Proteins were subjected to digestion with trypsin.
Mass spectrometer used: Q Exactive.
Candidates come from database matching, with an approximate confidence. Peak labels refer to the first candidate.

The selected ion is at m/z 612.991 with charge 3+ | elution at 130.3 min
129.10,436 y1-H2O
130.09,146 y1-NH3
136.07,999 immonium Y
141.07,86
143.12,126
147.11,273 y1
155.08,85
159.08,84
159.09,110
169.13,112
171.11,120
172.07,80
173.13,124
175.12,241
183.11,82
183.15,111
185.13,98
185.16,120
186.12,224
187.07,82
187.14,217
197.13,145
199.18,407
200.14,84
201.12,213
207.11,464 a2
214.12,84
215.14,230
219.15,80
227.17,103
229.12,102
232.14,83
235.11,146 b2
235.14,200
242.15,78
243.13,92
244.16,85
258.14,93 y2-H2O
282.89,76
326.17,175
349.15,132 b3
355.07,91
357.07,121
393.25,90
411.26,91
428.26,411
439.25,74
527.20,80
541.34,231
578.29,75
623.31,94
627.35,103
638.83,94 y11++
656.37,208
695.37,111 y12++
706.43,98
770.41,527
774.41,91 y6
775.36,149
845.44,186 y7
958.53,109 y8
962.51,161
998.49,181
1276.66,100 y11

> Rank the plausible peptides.
AYNVLGNFLALNRDEK
Probability: 0.99
Close rivals: nothing close

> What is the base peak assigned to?
m/z: 136.07 | Ion: immonium Y | Description: the immonium ion of tyrosine